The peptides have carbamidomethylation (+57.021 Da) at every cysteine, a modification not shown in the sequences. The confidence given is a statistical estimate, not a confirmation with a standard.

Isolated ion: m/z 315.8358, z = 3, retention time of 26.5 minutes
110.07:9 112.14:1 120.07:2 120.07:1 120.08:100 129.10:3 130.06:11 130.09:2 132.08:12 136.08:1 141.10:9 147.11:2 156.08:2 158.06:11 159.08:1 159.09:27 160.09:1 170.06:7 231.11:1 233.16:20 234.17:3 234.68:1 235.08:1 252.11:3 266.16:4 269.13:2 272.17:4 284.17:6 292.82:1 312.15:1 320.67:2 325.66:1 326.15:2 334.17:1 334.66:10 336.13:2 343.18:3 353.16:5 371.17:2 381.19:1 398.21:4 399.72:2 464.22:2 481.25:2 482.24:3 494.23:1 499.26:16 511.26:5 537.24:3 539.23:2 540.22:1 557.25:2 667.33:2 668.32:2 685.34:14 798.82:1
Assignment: FIWTNHK
Chance of being right: 0.99
Next best: -
Mods: none
Formula: C46H64N12O10
Share of listed intensity explained: 71%
Bond coverage: 6 of 6
Precursor neutral mass: 944.486 Da
Fragment matches: imm F (120.08) | imm W (159.09) | a2 (233.16) | y4 (499.26) | y5 (685.34) | y5-17^2 (334.66) | imm H (110.07) | y2 (284.17) | TNH internal (353.16) | y2-18 (266.16) | y3 (398.21) | y1-18 (129.10) | y4-17 (482.24) | y5^2 (343.18) | NH internal (252.11) | y1 (147.11) | y5-17 (668.32) | y1-17 (130.09) | y5-18 (667.33) | y4-18 (481.25) | WTNH internal (539.23) | y6^2 (399.72) | y5-18^2 (334.17) | y3-17 (381.19)

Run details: Organisms in this study: Homo sapiens and Mus musculus. Experimental condition: strain: C57BL/6; material: cerebellum; genotype: wild type; extract: whole tissue lysate (8 M urea); method: Orbitrap Exploris 480. The sample was digested using trypsin. Fragmentation by HCD.